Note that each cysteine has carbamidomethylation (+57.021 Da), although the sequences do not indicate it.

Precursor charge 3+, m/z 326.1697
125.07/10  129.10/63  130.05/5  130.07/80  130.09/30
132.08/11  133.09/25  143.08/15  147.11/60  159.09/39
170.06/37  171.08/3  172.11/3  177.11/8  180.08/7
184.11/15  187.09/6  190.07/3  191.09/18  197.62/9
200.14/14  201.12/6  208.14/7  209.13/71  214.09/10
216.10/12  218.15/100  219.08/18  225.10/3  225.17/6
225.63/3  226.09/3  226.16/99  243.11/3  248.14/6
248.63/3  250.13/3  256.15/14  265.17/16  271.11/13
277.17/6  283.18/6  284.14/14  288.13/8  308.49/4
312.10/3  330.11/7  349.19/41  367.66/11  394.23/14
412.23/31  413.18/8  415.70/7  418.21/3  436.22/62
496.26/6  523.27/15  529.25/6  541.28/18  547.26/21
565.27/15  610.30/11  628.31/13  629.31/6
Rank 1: KPWESMAK - confident
Monoisotopic mass: 975.4848 Da | Precursor mass error: +2.5 ppm | Backbone bonds with an ion: 6 of 7 | Source protein: Galactosylceramide sulfotransferase (GAL3ST1, Q99999) | Residues: 7-14 | Species: Homo sapiens
Ions assigned: 129.10: y1-H2O; 130.09: y1-NH3; 147.11: y1; 159.09: imm(W); 191.09: int. SM-CO; 197.62: b3-H2O 2+; 200.14: y2-H2O; 201.12: y2-NH3; 208.14: b2-H2O; 209.13: b2-NH3; 218.15: y2; 219.08: int. SM; 226.16: b2; 256.15: int. PW-CO; 284.14: int. PW; 349.19: y3; 367.66: y6-NH3 2+; 394.23: b3-H2O; 412.23: b3; 413.18: int. PWE; 415.70: b7 2+; 418.21: y4-H2O; 436.22: y4; 523.27: b4-H2O; 541.28: b4; 547.26: y5-H2O; 565.27: y5; 610.30: b5-H2O; 628.31: b5

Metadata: organism=Homo sapiens. The protease used was trypsin. Which fragmentation method? HCD.